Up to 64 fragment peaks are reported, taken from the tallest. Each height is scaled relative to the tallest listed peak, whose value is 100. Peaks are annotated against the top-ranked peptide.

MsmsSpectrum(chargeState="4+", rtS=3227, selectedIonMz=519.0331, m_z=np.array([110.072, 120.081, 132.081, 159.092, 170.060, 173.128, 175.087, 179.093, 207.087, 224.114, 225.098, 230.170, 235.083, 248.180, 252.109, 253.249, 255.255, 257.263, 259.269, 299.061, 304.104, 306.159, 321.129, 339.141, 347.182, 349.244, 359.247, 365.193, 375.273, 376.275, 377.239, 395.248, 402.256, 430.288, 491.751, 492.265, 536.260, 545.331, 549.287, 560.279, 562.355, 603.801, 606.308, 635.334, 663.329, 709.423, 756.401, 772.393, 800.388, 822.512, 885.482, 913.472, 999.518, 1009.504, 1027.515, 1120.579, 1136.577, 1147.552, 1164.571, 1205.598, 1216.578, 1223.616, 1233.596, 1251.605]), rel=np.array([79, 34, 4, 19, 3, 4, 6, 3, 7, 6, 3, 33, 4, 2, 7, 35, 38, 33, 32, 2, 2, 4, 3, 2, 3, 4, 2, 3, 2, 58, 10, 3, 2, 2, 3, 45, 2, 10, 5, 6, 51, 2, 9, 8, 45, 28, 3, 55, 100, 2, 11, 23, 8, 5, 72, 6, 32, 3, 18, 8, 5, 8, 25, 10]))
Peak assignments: 376.275 y1, 562.355 y2, 709.423 y3, 822.512 y4, 377.239 b1, 492.265 b2, 549.287 b3, 606.308 b4, 663.329 b5, 800.388 b6, 913.472 b7, 1027.515 b8, 1164.571 b9, 1251.605 b10, 359.247 y1-NH3, 545.331 y2-NH3, 1009.504 b8-H2O, 1147.552 b9-NH3, 1233.596 b10-H2O, 349.244 a1, 635.334 a5, 772.393 a6, 885.482 a7, 999.518 a8, 1136.577 a9, 1223.616 a10, 207.087 internal HS-H2O, 224.114 internal NH-CO, 225.098 internal HS, 252.109 internal NH, 321.129 internal NHS-H2O, 339.141 internal NHS, 365.193 internal HIN, 110.072 imm H, 120.081 imm F, 159.092 imm W, 230.170 intact tag
Putative peptide: (tmt)-FN(deam)GGGHINHSIFWK(tmt), confident, 99%
Molecular formula: C92[13C]8H143N23[15N]2O23; Calculated mass: 2072.0998 Da; Backbone bonds with an ion: 13 of 13; Residues whose order the peaks leave open: none

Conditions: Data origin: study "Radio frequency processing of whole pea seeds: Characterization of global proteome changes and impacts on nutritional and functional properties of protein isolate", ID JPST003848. Biological source: Lathyrus oleraceus subsp. oleraceus. Enzyme used for proteolysis: trypsin. The instrument was Q Exactive.